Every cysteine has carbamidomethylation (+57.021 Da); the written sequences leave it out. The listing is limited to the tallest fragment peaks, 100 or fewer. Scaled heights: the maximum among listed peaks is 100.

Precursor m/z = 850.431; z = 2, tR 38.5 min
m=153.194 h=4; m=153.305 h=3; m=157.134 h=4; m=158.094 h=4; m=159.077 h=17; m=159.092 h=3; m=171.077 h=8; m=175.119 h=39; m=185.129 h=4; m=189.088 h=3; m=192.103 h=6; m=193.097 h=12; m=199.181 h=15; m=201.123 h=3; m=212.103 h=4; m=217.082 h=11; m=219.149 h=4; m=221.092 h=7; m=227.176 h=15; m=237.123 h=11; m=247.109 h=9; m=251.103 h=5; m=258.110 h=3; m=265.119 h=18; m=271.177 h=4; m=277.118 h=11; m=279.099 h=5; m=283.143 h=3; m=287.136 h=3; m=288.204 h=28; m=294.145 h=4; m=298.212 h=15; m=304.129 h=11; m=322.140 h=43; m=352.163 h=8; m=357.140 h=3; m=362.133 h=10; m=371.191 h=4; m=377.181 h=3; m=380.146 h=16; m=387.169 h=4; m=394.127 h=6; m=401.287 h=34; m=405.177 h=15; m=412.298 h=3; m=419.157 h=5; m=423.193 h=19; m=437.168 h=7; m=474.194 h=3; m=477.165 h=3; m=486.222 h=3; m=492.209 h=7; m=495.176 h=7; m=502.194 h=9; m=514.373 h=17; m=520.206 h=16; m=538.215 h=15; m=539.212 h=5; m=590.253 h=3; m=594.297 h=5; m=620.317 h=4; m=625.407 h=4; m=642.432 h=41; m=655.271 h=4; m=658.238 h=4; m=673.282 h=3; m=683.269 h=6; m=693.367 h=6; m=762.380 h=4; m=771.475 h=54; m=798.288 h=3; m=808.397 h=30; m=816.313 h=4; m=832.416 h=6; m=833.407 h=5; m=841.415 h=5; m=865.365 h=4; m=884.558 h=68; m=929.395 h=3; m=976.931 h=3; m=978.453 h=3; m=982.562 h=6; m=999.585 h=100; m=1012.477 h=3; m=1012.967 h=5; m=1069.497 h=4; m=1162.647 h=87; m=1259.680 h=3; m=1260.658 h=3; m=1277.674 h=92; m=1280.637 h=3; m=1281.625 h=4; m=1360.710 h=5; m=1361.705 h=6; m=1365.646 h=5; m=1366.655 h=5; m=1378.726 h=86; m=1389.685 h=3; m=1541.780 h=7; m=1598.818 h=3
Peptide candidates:
1. TGYTDYDLEQIILR, confident
Chemical formula: C76H118N18O26; Cleavages seen: 13 of 13; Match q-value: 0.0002; Specificity: one end was not made by the enzyme
Assignments: y1-NH3 = 158.094 | b2 = 159.077 | y1 = 175.119 | TD-CO internal = 189.088 | GY-CO internal = 193.097 | II-CO internal = 199.181 | TD internal = 217.082 | GY internal = 221.092 | II internal = 227.176 | YT-CO internal = 237.123 | YT-H2O internal = 247.109 | DY-CO internal = 251.103 | EQ internal = 258.110 | YT internal = 265.119 | y2-NH3 = 271.177 | DY internal = 279.099 | y2 = 288.204 | a3 = 294.145 | b3-H2O = 304.129 | b3 = 322.140 | YTD-H2O internal = 362.133 | LEQ internal = 371.191 | YTD internal = 380.146 | DYD internal = 394.127 | y3 = 401.287 | b4-H2O = 405.177 | b4 = 423.193 | GYTD internal = 437.168 | DLEQ internal = 486.222 | TDYD internal = 495.176 | y4 = 514.373 | b5-H2O = 520.206 | b5 = 538.215 | y5-NH3 = 625.407 | y5 = 642.432 | b6-H2O = 683.269 | y6 = 771.475 | b7 = 816.313 | y7 = 884.558 | b8 = 929.395 | y8-NH3 = 982.562 | y8 = 999.585 | y9 = 1162.647 | y10-NH3 = 1260.658 | y10 = 1277.674 | y11-H2O = 1360.710 | y11-NH3 = 1361.705 | y11 = 1378.726 | y12 = 1541.780 | y13 = 1598.818

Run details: Proteins were cut into peptides with trypsin. Fragmentation was done with HCD.